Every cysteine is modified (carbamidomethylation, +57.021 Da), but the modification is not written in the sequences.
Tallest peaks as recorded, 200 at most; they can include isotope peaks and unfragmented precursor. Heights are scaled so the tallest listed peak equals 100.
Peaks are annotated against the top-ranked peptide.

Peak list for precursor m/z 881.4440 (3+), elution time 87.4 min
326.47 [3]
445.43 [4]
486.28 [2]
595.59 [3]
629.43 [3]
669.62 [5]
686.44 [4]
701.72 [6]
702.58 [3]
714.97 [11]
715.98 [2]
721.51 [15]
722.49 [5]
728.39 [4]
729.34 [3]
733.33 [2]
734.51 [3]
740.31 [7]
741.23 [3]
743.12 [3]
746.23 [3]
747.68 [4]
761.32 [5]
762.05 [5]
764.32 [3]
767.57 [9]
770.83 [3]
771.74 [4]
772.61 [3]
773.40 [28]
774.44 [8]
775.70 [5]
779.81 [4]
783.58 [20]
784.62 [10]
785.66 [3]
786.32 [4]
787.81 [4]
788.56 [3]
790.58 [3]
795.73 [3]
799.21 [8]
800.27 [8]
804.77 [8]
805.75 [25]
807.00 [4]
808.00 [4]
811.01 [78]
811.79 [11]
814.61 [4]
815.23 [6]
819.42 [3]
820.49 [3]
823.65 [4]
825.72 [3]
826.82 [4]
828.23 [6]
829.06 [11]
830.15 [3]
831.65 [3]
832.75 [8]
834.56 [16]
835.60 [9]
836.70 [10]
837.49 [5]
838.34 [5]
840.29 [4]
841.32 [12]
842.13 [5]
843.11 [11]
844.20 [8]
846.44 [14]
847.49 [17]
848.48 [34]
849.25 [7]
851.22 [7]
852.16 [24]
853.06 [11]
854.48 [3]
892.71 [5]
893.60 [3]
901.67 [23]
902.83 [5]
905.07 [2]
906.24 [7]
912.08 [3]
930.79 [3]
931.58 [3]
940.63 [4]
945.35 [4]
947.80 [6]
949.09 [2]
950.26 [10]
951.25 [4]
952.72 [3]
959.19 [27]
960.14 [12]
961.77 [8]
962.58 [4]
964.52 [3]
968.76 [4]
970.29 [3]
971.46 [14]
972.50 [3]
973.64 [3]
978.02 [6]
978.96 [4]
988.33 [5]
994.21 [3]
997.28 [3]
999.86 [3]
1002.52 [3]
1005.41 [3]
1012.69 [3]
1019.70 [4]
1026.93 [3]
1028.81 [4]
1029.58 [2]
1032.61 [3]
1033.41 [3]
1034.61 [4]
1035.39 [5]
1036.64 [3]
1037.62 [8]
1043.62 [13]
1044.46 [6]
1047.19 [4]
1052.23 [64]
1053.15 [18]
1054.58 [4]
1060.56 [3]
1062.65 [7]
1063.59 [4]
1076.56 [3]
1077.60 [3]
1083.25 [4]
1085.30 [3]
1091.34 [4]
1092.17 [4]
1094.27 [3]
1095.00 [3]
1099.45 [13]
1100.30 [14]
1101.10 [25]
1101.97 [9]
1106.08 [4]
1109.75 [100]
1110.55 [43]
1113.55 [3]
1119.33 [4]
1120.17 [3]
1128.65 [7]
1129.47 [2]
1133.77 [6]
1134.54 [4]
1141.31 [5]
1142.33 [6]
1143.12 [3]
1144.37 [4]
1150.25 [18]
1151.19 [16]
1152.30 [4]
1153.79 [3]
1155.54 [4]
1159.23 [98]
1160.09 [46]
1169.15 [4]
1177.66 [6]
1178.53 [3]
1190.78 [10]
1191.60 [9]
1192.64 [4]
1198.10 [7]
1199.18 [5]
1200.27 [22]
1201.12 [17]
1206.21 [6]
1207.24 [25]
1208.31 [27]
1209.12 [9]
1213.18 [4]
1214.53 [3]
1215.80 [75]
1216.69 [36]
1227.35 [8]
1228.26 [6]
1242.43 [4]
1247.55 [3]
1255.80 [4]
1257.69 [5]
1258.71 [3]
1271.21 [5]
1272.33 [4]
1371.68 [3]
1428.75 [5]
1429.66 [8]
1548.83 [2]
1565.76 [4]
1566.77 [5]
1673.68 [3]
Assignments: y13^2 = 714.97, y6 = 721.51, y6 isotope = 722.49, y20^3 = 773.40, y14^2 = 783.58, y21^3 = 811.01, y7 = 834.56, y7 isotope = 835.60, b15^2 = 836.70, b7 = 841.32, b7 isotope = 842.13, y22^3 = 848.48, y15^2 = 852.16, y16^2 = 901.67, y17^2 = 959.19, y8 = 971.46, y8 isotope = 972.50, y18^2 = 1052.23, b9 = 1077.60, y9 or b19^2 = 1099.45, y19^2 = 1109.75, y20-18^2 = 1150.25, y20^2 = 1159.23, b21^2 = 1200.27, y21^2 = 1215.80, y11 = 1257.69, y11 isotope = 1258.71, y12 = 1371.68, y13 = 1428.75, y14 = 1565.76
Proposed peptides: {"VLIVDWDVHHGNGTQHIFESNPK": 0.99}
Share of listed intensity explained: 41%
Bonds covered: 16 of 22
Measured neutral mass: 2641.310 Da
Order not fixed by the main ion series: G13-Q15, F18-N21, P22-K23

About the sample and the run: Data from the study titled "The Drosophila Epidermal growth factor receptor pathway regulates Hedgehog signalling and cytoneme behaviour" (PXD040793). Organism(s): Drosophila melanogaster. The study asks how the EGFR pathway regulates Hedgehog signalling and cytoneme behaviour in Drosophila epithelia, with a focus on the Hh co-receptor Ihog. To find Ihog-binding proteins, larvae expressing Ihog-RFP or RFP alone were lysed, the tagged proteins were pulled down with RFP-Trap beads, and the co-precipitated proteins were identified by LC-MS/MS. Recorded for this sample: material: whole larvae; genotype: act-Gal4, Gal80ts > UAS-Ihog-RFP; treatment: RFP-Trap pull-down of Ihog-RFP; time: 18 h transgene expression; extract: RFP-Trap immunoprecipitate. Proteins were subjected to digestion with trypsin. The instrument in this experiment was LTQ Orbitrap Velos; ions were fragmented by CID. Fragments were measured at unit resolution, so match them within 0.5 m/z.